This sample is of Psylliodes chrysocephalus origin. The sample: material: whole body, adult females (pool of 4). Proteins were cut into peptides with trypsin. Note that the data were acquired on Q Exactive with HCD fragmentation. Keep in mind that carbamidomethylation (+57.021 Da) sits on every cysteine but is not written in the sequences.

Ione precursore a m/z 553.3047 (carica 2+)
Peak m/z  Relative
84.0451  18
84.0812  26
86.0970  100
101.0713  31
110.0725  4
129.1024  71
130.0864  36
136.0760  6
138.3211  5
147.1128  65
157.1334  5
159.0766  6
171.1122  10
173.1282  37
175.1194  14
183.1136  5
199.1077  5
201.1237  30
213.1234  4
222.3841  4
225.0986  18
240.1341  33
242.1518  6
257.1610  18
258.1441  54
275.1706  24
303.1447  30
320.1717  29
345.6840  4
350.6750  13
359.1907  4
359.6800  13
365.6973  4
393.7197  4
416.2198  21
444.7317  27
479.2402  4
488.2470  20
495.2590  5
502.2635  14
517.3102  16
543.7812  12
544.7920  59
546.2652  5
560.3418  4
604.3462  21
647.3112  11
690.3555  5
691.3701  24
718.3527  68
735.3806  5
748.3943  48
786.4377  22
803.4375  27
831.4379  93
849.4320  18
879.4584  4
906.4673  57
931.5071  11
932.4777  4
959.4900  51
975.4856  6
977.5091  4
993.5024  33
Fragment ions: imm(E-H2O) 84.0451, imm(K-NH3) 84.0812, imm(L/I) 86.0970, imm(Q) 101.0713, y1-H2O 129.1024, y1-NH3 130.0864, imm(Y) 136.0760, y1 147.1128, int LQ 242.1518, y2-H2O 257.1610, y2-NH3 258.1441, y2 275.1706, b2-NH3 303.1447, b2 320.1717, b6-H2O 2+ 350.6750, b6 2+ 359.6800, y7 2+ 393.7197, b7 2+ 416.2198, p-NH3 2+ 544.7920, b4 546.2652, y5 560.3418, b5 647.3112, a6 690.3555, b6 718.3527, y7 786.4377, a7 803.4375, b7 831.4379, b8 959.4900
Assignment: YRPETALQK
Assignment confidence: confident, 99%
Elemental formula: C49H80N14O15
From protein: 60S ribosomal protein L7a (PSYICH_LOCUS13198, A0A9P0D8N5)
Position in protein: 104-112
Order taken from the database: Y1-R2, P3-E4